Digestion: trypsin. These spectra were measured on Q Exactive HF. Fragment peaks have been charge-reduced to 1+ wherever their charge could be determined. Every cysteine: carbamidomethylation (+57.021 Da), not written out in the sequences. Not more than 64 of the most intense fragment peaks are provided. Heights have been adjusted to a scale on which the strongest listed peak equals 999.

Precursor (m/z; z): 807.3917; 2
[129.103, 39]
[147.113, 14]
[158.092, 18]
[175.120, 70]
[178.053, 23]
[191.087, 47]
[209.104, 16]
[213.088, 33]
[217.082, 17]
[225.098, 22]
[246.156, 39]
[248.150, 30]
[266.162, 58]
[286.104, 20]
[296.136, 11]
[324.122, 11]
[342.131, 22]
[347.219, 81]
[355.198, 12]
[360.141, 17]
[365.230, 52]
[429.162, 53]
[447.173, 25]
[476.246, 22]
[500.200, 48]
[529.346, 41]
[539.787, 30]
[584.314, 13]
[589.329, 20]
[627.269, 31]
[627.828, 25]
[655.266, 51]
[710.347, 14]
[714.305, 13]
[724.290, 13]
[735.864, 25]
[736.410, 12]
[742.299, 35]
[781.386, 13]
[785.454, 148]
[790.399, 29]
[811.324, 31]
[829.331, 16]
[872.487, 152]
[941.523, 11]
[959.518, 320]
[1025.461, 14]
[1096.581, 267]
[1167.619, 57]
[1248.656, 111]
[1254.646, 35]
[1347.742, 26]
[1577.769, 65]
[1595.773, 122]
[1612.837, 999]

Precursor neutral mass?
Result 1612.769 Da; calc: (m/z − 1.00728) × 2.

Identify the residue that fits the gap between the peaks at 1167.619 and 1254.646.
The gap equals 87.027 and corresponds to serine (S), which has a residue mass of 87.032.

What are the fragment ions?
  158.092 y1-NH3
  175.120 y1
  209.104 int. AH
  213.088 b2-H2O
  217.082 int. SE
  225.098 int. HS
  246.156 y2
  296.136 int. SAH
  342.131 b3-H2O
  360.141 b3
  429.162 b4-H2O
  447.173 b4
  476.246 y4
  500.200 b5-H2O
  539.787 y10-H2O++
  584.314 y11++
  589.329 y5
  627.828 y12++
  655.266 b6
  714.305 a7
  724.290 b7-H2O
  735.864 y14++
  742.299 b7
  785.454 y7
  811.324 b8-H2O
  829.331 b8
  872.487 y8
  959.518 y9
  1025.461 b10
  1096.581 y10
  1167.619 y11
  1254.646 y12

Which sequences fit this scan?
(ac)-TSESAHSSPVIETAR
Match confidence: 99%

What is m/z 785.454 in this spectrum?
You are looking at y7 at m/z 785.454, which corresponds to the last 7 residues (PVIETAR), charge 1+.

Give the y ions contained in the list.
y1, y2, y4, y5, y7, y8, y9, y10, y11, y12 and y14.

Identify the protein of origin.
Gamma-glutamyl phosphate reductase (proA3, A0ABY3ZBM5), residues 2 to 16.

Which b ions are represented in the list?
b3, b4, b6, b7, b8 and b10.